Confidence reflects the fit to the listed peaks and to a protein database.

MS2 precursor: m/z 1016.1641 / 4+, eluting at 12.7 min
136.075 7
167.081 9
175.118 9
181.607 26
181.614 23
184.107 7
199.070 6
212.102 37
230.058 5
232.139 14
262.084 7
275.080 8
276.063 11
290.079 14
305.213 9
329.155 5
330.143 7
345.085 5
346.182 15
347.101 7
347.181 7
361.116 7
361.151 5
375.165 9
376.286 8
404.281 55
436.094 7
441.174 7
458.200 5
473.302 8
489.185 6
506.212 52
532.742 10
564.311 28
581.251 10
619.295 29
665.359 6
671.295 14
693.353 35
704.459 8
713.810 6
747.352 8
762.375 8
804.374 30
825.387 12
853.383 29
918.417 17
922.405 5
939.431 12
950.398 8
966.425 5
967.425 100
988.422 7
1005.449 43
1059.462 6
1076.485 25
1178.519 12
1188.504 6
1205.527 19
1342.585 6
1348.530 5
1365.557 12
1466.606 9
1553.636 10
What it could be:
#1 [+304.2071]-VC[+57.0215]EC[+57.0215]NPNYTGSAC[+57.0215]DC[+57.0215]SLDTSTC[+57.0215]EASNGQIC[+57.0215]NGR, probability 99%
Chemical formula: C150[13C]7H250N48[15N]2O64S6
Theoretical neutral mass: 4060.6345 Da
Matched intensity: 81%
Cleavages seen: 20 of 32
Protein: Integrin beta-1 (ITGB1, P05556)
Protein's organism: Homo sapiens
Measured neutral mass: 4060.627 Da
Order not shown by the fragments: P6-N7, Y8-T19
Marked peaks: 136.075 imm(Y), 175.118 y1, 184.107 internal NP-CO, 212.102 internal NP, 232.139 y2, 262.084 internal TC[+57.0215], 275.080 internal C[+57.0215]N, 276.063 internal C[+57.0215]D, 290.079 internal C[+57.0215]E, 305.213 intact tag, 329.155 y3-NH3, 346.182 y3, 347.101 internal AC[+57.0215]D, 361.116 internal C[+57.0215]EA, 361.151 internal C[+57.0215]SL, 375.165 internal PNY, 376.286 a1, 404.281 b1, 436.094 internal C[+57.0215]DC[+57.0215], 489.185 y4-NH3, 506.212 y4, 564.311 b2, 619.295 y5, 665.359 a3, 693.353 b3, 747.352 y6, 804.374 y7, 825.387 a4, 853.383 b4, 918.417 y8, 939.431 a5, 950.398 b5-NH3, 967.425 b5, 988.422 y9-NH3, 1005.449 y9, 1059.462 y10-NH3, 1076.485 y10, 1178.519 b7, 1188.504 y11-NH3, 1205.527 y11, 1348.530 y12-NH3, 1365.557 y12, 1466.606 y13, 1553.636 y14

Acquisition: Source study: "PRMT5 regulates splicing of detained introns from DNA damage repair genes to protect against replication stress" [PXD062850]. In terms of species, the sample is from Homo sapiens. Urea lysis, reduction and alkylation, chloroform-methanol precipitation, LysC/trypsin digestion, TMT labelling, basic pH reversed-phase fractionation (96 concatenated to 24, 12 analysed), LC-MS/MS on Orbitrap Eclipse. Sample details: material: Merkel cell carcinoma cells. The enzyme used for digestion was trypsin. Acquisition details: instrument Orbitrap Eclipse, fragmentation HCD.